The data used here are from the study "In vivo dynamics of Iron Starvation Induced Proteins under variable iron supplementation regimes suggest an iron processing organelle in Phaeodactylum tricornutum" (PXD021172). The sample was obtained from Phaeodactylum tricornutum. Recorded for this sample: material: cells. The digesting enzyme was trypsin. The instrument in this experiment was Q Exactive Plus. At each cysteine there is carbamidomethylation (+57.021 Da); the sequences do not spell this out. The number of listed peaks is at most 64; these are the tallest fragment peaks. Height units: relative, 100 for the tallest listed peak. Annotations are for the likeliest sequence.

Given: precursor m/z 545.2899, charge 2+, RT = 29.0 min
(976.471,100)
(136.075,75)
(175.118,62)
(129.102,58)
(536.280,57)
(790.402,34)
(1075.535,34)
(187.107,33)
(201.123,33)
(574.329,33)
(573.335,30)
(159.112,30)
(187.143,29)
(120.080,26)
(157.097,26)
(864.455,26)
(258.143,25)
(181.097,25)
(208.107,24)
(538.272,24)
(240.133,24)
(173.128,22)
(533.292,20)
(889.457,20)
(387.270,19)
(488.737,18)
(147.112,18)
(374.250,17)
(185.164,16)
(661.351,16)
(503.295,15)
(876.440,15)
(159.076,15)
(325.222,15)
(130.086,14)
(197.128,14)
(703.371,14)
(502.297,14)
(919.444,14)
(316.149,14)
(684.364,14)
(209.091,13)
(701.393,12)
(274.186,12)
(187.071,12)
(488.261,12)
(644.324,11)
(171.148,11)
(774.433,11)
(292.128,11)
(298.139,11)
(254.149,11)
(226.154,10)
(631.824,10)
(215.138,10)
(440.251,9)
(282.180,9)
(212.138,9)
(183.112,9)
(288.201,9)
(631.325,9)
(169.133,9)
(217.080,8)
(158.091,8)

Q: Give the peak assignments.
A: y1 +R = 175.12, y2 +L = 288.20, y3 +V = 387.27, y4 +D = 502.30, y5 +A = 573.34, y6 +Q = 701.39, y7 +Y = 864.46, y1-NH3 = 158.09, y6-NH3 = 684.36, b2-H2O = 208.11, b2-NH3 = 209.09, p-H2O++ = 536.28, immonium Y = 136.08

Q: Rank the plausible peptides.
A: QPYQADVLR
Estimated confidence: 99%

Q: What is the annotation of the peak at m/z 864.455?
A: The peak at m/z 864.455 is assigned to y7, which represents the last 7 residues (YQADVLR), charge 1+.

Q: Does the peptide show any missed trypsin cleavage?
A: No site was missed.